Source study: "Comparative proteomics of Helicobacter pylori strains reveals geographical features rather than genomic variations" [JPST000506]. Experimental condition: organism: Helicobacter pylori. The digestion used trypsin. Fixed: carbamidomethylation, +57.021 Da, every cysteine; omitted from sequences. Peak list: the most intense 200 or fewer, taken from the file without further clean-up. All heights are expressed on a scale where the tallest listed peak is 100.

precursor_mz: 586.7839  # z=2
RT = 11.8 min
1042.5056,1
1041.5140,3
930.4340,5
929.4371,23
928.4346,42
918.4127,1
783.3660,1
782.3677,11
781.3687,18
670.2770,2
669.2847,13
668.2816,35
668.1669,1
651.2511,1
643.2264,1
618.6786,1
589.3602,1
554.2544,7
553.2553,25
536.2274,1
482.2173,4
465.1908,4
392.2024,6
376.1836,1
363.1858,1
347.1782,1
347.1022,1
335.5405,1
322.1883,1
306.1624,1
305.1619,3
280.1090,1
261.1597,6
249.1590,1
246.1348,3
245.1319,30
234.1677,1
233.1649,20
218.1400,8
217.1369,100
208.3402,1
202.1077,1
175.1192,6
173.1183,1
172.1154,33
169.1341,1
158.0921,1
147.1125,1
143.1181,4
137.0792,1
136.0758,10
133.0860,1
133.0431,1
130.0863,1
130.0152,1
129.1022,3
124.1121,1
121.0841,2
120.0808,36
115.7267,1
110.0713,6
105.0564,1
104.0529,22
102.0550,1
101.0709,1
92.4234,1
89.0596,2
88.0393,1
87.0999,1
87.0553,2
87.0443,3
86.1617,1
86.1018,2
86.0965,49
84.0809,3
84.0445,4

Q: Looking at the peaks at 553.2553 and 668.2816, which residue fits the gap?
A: The gap is 115.0263, which matches aspartate (D), residue mass 115.0269.

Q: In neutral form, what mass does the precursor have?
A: Multiplying (m/z − 1.00728) by 2 gives a neutral mass of 1171.553 Da.

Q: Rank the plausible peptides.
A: MIFIDACFR (firm)

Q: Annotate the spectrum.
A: 217.14 is a(2), 86.10 is immonium L/I, 928.43 is y(7), 120.08 is immonium F, 668.28 is y(5), 245.13 is b(2), 553.26 is y(4), 929.44 is y(7) isotope, 104.05 is immonium M, 233.16 is int IF-CO, 781.37 is y(6), 669.28 is y(5) isotope, 782.37 is y(6) isotope, 218.14 is a(2) isotope, 554.25 is y(4) isotope, 175.12 is y(1), 392.20 is b(3), 261.16 is int IF, 930.43 is y(7) 2nd isotope, 465.19 is y(3)-NH3, 482.22 is y(3), 1041.51 is y(8), 305.16 is y(2)-NH3, 246.13 is b(2) isotope, 670.28 is y(5) 2nd isotope, 121.08 is immonium F isotope, 158.09 is y(1)-NH3, 133.04 is immonium C(cam), 783.37 is y(6) 2nd isotope, 347.10 is int DAC, 376.18 is int FID, 536.23 is y(4)-NH3, 651.25 is y(5)-NH3, 234.17 is int IF-CO isotope, 1042.51 is y(8) isotope, 105.06 is immonium M isotope, 306.16 is y(2)-NH3 isotope, 322.19 is y(2), 88.04 is immonium D

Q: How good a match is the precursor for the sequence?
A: The calculated m/z comes out at 586.7832, for an error of +1.2 ppm.